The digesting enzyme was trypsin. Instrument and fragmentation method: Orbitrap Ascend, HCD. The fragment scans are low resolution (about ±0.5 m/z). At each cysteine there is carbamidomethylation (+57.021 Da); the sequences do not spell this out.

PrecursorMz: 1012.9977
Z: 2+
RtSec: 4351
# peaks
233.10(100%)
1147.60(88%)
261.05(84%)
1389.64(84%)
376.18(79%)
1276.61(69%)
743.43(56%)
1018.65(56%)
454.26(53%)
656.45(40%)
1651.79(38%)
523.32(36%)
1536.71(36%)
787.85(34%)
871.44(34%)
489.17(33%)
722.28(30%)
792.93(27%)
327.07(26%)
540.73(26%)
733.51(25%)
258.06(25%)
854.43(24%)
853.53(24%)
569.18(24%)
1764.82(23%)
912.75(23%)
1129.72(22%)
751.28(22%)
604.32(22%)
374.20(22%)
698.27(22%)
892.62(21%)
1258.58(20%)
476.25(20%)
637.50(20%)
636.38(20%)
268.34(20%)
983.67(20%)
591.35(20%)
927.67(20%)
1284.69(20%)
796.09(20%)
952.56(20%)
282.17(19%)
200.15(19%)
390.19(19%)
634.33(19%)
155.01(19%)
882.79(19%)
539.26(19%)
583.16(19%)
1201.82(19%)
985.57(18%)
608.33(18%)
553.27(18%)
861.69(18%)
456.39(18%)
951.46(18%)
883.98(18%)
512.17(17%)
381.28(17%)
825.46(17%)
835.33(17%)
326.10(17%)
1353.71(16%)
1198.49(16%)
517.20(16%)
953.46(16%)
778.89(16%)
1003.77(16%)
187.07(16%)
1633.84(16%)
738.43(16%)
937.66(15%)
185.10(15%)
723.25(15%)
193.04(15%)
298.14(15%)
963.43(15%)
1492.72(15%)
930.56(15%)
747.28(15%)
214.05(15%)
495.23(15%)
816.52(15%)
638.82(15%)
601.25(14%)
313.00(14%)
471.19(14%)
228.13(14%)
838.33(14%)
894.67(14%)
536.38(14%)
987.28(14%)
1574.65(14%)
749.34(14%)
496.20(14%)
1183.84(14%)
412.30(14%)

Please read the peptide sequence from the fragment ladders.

Precursor m/z 1012.9977 at 2+ works out to 2023.981 Da neutral mass.

Stepping through the y ions from the C-terminus, beginning from water plus a proton (19.018):
y(n) 155.01: +135.99 = an unassigned stretch
y(n) 268.34: +113.33 = L/I
y(n) 454.26: +185.92 = a gap that fits W, or A + D, or E + G, or S + V (order open)
y(n) 569.18: +114.92 = D
y(n) 656.45: +87.27 = S
y(n) 743.43: +86.98 = S
y(n) 871.44: +128.01 = K/Q
y(n) 1018.65: +147.21 = F
y(n) 1147.60: +128.95 = E
y(n) 1276.61: +129.01 = E
y(n) 1389.64: +113.03 = L/I
y(n) 1536.71: +147.07 = F
y(n) 1651.79: +115.08 = D
y(n) 1764.82: +113.03 = L/I
From the end of the y ladder to the whole peptide (MH+): 260.17 = a gap that fits E + M, or F + L/I, or L/I + M(+15.99), or P + Y (order open)

Here is the b series, read from the N-terminus and starting from a proton (1.007):
b2 261.05: +260.04 = a gap that fits E + M, or F + L/I, or L/I + M(+15.99), or P + Y (order open)
b3 374.20: +113.15 = L/I
b4 489.17: +114.97 = D
b5 636.38: +147.21 = F
b6 749.34: +112.96 = L/I

Sequence with mass gaps: (260.04 Da)LDFLEEF(K/Q)SSD(185.92 Da)L(135.99 Da). Each L may be isoleucine.

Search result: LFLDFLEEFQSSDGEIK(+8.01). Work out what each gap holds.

260.04: LF, 260.152 by calculation
185.92: GE, 186.064 by calculation
135.99: K(+8.01), 136.109 by calculation
The whole peptide comes to 2023.987 Da, against 2023.981 measured.

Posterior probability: 99%
Fragment matches: y1 at 155.01; a2 at 233.10; b2 at 261.05; y2 at 268.34; b3 at 374.20; y4 at 454.26; b4-18 at 471.19; b4 at 489.17; y5 at 569.18; a5 at 608.33; b5 at 636.38; y11^2 at 638.82; y6 at 656.45; y7 at 743.43; b6 at 749.34; y8-17 at 854.43; y8 at 871.44; y9 at 1018.65; y10 at 1147.60; y11-18 at 1258.58; y11 at 1276.61; y12 at 1389.64; y13 at 1536.71; y14 at 1651.79; y15 at 1764.82